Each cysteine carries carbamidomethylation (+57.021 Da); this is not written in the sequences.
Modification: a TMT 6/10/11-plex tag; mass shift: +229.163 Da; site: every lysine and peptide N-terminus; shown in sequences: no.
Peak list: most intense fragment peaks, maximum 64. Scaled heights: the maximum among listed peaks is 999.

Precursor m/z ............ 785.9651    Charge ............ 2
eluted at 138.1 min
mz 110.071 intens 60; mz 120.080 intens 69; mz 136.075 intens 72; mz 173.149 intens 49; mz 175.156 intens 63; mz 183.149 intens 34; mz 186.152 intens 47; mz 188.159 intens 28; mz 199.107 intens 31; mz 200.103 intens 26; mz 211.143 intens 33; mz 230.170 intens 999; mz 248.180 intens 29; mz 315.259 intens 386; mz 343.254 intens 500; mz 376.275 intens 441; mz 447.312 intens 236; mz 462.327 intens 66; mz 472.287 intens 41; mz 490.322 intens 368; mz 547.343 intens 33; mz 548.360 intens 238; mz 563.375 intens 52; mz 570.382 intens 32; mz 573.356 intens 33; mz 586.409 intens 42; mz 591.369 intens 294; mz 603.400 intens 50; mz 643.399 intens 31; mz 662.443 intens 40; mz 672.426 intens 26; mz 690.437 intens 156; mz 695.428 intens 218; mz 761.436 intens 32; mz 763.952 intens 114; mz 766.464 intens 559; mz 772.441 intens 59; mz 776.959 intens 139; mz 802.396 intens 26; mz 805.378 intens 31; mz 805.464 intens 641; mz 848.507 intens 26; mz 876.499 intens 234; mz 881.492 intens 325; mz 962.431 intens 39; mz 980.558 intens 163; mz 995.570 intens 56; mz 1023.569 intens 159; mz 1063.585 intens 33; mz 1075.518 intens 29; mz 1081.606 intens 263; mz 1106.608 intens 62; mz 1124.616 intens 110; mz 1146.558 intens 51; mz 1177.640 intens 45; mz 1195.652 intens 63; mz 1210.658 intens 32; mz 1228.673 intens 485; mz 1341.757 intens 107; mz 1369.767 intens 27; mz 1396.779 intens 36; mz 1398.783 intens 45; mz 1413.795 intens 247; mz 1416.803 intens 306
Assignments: 376.275 (y1+ +K); 447.312 (y2+ +A); 548.360 (y3+ +T); 695.428 (y4+ +F); 766.464 (y5+ +A); 881.492 (y6+ +D); 980.558 (y7+ +V); 1081.606 (y8+ +T); 1228.673 (y9+ +F); 343.254 (b1+ +I); 490.322 (b2+ +F); 591.369 (b3+ +T); 690.437 (b4+ +V); 805.464 (b5+ +D); 876.499 (b6+ +A); 1023.569 (b7+ +F); 1124.616 (b8+ +T); 1195.652 (b9+ +A); 1210.658 (y9-H2O+); 573.356 (b3-H2O+); 672.426 (b4-H2O+); 1106.608 (b8-H2O+); 1177.640 (b9-H2O+); 315.259 (a1+); 462.327 (a2+); 563.375 (a3+); 662.443 (a4+); 848.507 (a6+); 995.570 (a7+); 776.959 (precursor-H2O++); 120.080 (immonium F); 230.170 (intact tag)
ID: IFTVDAFTAK
ID confidence: 99%
Alternatives: -
Elemental formula: C69[13C]8H121N13[15N]2O19 | Theoretical neutral mass: 1569.9172 Da | Share of listed intensity explained: 80% | Bonds covered: 9 of 9 | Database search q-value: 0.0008 | From protein: Phenazine biosynthesis like protein domain containing (PBLD, A0ABI7ZBV2) | Location: 5-14 | Protein's organism: Felis catus | Termini: one end was not made by the enzyme | Order taken from the database: none

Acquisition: This sample is of Felis catus origin. Recorded for this sample: material: kidney cortex. Peptides were produced with trypsin as the protease. The instrument was Orbitrap Fusion Lumos.